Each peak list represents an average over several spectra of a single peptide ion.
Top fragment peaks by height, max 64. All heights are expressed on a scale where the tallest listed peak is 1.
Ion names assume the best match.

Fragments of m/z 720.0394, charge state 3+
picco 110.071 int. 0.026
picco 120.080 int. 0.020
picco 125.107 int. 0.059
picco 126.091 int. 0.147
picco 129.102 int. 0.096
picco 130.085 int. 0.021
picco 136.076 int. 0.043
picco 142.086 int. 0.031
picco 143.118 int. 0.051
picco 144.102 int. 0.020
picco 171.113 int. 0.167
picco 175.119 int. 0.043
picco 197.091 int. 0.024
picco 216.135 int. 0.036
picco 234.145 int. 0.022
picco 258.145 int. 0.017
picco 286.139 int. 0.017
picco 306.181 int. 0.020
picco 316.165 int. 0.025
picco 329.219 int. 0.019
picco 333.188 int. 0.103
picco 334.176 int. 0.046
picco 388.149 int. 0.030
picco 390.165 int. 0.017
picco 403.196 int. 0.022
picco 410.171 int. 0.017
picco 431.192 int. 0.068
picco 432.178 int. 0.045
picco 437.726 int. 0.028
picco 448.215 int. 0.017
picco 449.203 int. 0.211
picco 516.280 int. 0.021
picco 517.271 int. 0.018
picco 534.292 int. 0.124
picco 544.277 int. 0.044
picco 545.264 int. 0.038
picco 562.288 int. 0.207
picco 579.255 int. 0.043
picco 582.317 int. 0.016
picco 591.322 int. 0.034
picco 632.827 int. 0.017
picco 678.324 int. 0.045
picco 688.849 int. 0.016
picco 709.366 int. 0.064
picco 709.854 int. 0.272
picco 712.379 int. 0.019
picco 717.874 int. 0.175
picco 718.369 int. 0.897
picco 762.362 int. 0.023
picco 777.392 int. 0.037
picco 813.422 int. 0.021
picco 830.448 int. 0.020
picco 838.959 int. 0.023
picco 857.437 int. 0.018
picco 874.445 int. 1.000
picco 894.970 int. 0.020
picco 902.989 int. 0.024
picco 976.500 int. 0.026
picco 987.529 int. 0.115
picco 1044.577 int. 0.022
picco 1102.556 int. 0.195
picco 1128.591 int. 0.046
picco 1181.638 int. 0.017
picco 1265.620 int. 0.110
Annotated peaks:
y1	175.119
y3	333.188
y4	448.215
y5	579.255
y6	678.324
y7	777.392
y8	874.445
y8^2	437.726
y9	987.529
y10	1102.556
y11	1265.620
y3-NH3	316.165
y4-NH3	431.192
y12-NH3^2	688.849
imm. Y	136.076
Call: AMYSIAKKYDIPVVMDSAR
Est. probability: 99%
Other candidates: none
PTMs: none
Calculated mass: 2157.0962 Da
Taxon: Escherichia coli

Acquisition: Species: Escherichia coli. Fragmentation | HCD.